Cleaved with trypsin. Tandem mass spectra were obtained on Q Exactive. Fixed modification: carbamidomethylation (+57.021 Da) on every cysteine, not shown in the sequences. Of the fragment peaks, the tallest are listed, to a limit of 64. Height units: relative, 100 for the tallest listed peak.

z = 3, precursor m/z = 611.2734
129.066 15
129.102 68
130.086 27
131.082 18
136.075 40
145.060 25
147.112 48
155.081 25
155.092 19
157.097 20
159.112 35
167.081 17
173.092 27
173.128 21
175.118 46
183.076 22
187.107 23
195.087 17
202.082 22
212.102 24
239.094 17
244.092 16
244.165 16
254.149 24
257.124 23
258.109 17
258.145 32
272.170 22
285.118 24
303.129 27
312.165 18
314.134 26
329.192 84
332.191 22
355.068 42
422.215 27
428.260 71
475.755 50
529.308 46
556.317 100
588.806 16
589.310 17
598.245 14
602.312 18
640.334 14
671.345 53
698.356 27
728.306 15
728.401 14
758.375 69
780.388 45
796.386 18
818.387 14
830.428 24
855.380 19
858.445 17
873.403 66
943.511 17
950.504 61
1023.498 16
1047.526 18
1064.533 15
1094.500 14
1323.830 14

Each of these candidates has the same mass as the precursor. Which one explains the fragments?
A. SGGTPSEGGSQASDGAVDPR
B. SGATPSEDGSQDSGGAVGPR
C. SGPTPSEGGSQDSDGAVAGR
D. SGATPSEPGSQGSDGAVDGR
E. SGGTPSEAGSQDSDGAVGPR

Option E: SGGTPSEAGSQDSDGAVGPR. Matches (b and y ions) = 5 for A, 6 for B, 2 for C, 2 for D and 11 for E.

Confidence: firm
Annotated peaks: 175.12 y1 +R, 272.17 y2 +P, 329.19 y3 +G, 428.26 y4 +V, 556.32 y6 +GA, 671.35 y7 +D, 758.38 y8 +S, 873.40 y9 +D, 145.06 b2 +SG, 202.08 b3 +G, 303.13 b4 +T, 312.17 y3-NH3, 285.12 b4-H2O, 598.25 b7-H2O, 244.09 int. DGA, 254.15 int. VGP, 258.11 int. EAG, 314.13 int. PSE